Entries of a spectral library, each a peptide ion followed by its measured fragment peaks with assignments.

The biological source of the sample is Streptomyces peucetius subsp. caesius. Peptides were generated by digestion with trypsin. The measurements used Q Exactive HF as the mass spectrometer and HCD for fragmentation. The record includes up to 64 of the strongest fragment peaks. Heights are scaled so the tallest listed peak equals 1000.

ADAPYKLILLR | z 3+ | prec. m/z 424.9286
peak_mz 110.072, i 59
peak_mz 112.087, i 56, label imm R-NH3
peak_mz 112.547, i 57
peak_mz 115.087, i 192
peak_mz 116.071, i 50
peak_mz 120.081, i 286
peak_mz 129.103, i 796
peak_mz 136.076, i 282, label imm Y
peak_mz 141.066, i 973
peak_mz 141.102, i 294, label internal AP-CO
peak_mz 155.081, i 78
peak_mz 156.113, i 72
peak_mz 158.093, i 89, label y1-NH3
peak_mz 159.077, i 655, label a2
peak_mz 169.097, i 217, label internal AP
peak_mz 175.119, i 693, label y1
peak_mz 187.072, i 774, label b2
peak_mz 197.128, i 80
peak_mz 197.165, i 74
peak_mz 199.180, i 150, label internal LI-CO
peak_mz 225.662, i 58
peak_mz 225.697, i 129
peak_mz 225.719, i 65
peak_mz 227.175, i 161, label internal LI
peak_mz 233.129, i 740, label internal PY-CO
peak_mz 258.108, i 70, label b3
peak_mz 261.123, i 321, label internal PY
peak_mz 271.177, i 132, label y2-NH3
peak_mz 284.125, i 66, label internal DAP
peak_mz 288.203, i 274, label y2
peak_mz 292.165, i 236, label internal YK
peak_mz 301.532, i 70
peak_mz 309.157, i 70
peak_mz 339.227, i 112, label y8+++
peak_mz 340.262, i 87, label internal LIL
peak_mz 378.280, i 115, label y6++
peak_mz 389.218, i 225, label internal PYK
peak_mz 401.287, i 775, label y3
peak_mz 433.247, i 101
peak_mz 459.811, i 80, label y7++
peak_mz 502.304, i 184, label internal PYKL
peak_mz 508.339, i 319, label y8++
peak_mz 514.372, i 678, label y4
peak_mz 543.855, i 152, label y9++
peak_mz 556.607, i 67
peak_mz 573.336, i 75
peak_mz 606.775, i 61
peak_mz 627.456, i 1000, label y5
peak_mz 755.550, i 912, label y6
peak_mz 759.405, i 76, label b7
peak_mz 918.612, i 494, label y7
peak_mz 984.099, i 62
peak_mz 1015.658, i 123, label y8
peak_mz 1289.070, i 71
Match probability: 99%

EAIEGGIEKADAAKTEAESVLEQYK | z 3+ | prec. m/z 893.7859
peak_mz 185.129, i 108, label internal AI
peak_mz 199.180, i 106
peak_mz 200.139, i 136, label internal KA
peak_mz 201.087, i 1000, label b2
peak_mz 215.139, i 123, label internal IE-CO
peak_mz 224.123, i 166
peak_mz 224.149, i 106
peak_mz 240.135, i 156
peak_mz 243.134, i 320, label internal IE
peak_mz 258.110, i 129, label internal EQ
peak_mz 268.166, i 217
peak_mz 296.161, i 294, label b3-H2O
peak_mz 300.154, i 91, label internal IEG
peak_mz 301.129, i 147
peak_mz 301.526, i 97
peak_mz 310.176, i 341, label y2
peak_mz 311.173, i 150, label internal EKA-H2O
peak_mz 314.172, i 242, label b3
peak_mz 329.183, i 84, label internal EKA
peak_mz 357.177, i 149, label internal IEGG
peak_mz 371.189, i 104, label internal LEQ
peak_mz 420.226, i 153, label y3-H2O
peak_mz 421.212, i 239, label y3-NH3
peak_mz 438.234, i 237, label y3
peak_mz 457.241, i 107
peak_mz 539.246, i 139, label b6-H2O
peak_mz 567.279, i 339, label y4
peak_mz 586.288, i 127
peak_mz 596.284, i 88
peak_mz 652.331, i 105, label b7-H2O
peak_mz 671.336, i 150
peak_mz 680.363, i 424, label y5
peak_mz 742.370, i 104
peak_mz 779.423, i 173, label y6
peak_mz 789.724, i 105
peak_mz 800.375, i 101
peak_mz 813.407, i 120
peak_mz 823.344, i 337
peak_mz 866.460, i 466, label y7
peak_mz 876.452, i 99
peak_mz 941.487, i 210
peak_mz 942.468, i 155
peak_mz 995.499, i 288, label y8
peak_mz 1005.492, i 159, label y18++
peak_mz 1006.009, i 93
peak_mz 1066.543, i 468, label y9
peak_mz 1070.545, i 108
peak_mz 1113.534, i 102, label b11
peak_mz 1115.574, i 144
peak_mz 1119.088, i 213, label y21++
peak_mz 1119.573, i 295
peak_mz 1171.596, i 89
peak_mz 1175.077, i 151, label y22-NH3++
peak_mz 1183.596, i 359, label y22++
peak_mz 1184.575, i 195, label b12
peak_mz 1195.583, i 388, label y10
peak_mz 1206.568, i 108
peak_mz 1255.610, i 162, label b13
peak_mz 1296.639, i 638, label y11
peak_mz 1297.625, i 290
peak_mz 1371.609, i 139
peak_mz 1372.621, i 244
peak_mz 1424.703, i 155, label y12
peak_mz 1566.797, i 88, label y14
Match probability: 99%

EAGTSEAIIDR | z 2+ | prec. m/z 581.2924
peak_mz 84.045, i 152, label imm E-H2O
peak_mz 84.081, i 266
peak_mz 86.097, i 348, label imm L/I
peak_mz 101.071, i 147
peak_mz 102.055, i 148, label a1
peak_mz 110.072, i 354
peak_mz 113.072, i 100
peak_mz 129.102, i 309
peak_mz 130.086, i 205
peak_mz 131.082, i 344, label internal GT-CO
peak_mz 136.075, i 98
peak_mz 141.067, i 95, label internal GT-H2O
peak_mz 147.114, i 78
peak_mz 155.082, i 398
peak_mz 157.134, i 83
peak_mz 158.092, i 84, label y1-NH3
peak_mz 159.077, i 205, label internal GT
peak_mz 171.076, i 98
peak_mz 171.113, i 83
peak_mz 173.092, i 486, label a2
peak_mz 173.129, i 79
peak_mz 175.119, i 1000, label y1
peak_mz 183.076, i 429, label b2-H2O
peak_mz 185.092, i 212
peak_mz 195.088, i 159
peak_mz 199.072, i 96
peak_mz 200.102, i 98
peak_mz 201.087, i 185, label b2
peak_mz 210.086, i 92
peak_mz 212.103, i 193
peak_mz 225.354, i 203
peak_mz 256.129, i 154
peak_mz 274.141, i 132
peak_mz 280.171, i 135
peak_mz 288.119, i 205, label internal SEA
peak_mz 290.147, i 214, label y2
peak_mz 295.139, i 77
peak_mz 301.527, i 92
peak_mz 313.148, i 76
peak_mz 323.134, i 146
peak_mz 341.145, i 261, label b4-H2O
peak_mz 382.171, i 100
peak_mz 392.157, i 117
peak_mz 403.230, i 527, label y3
peak_mz 410.167, i 206
peak_mz 516.314, i 425, label y4
peak_mz 521.205, i 76
peak_mz 539.214, i 85
peak_mz 549.244, i 140
peak_mz 558.815, i 110
peak_mz 587.351, i 841, label y5
peak_mz 659.258, i 88
peak_mz 662.331, i 118
peak_mz 698.383, i 92, label y6-H2O
peak_mz 716.396, i 376, label y6
peak_mz 717.388, i 180
peak_mz 756.405, i 85
peak_mz 763.370, i 133
peak_mz 803.425, i 787, label y7
peak_mz 864.420, i 183
peak_mz 866.428, i 76
peak_mz 904.472, i 83, label y8
peak_mz 961.505, i 380, label y9
peak_mz 962.492, i 135
Match probability: 99%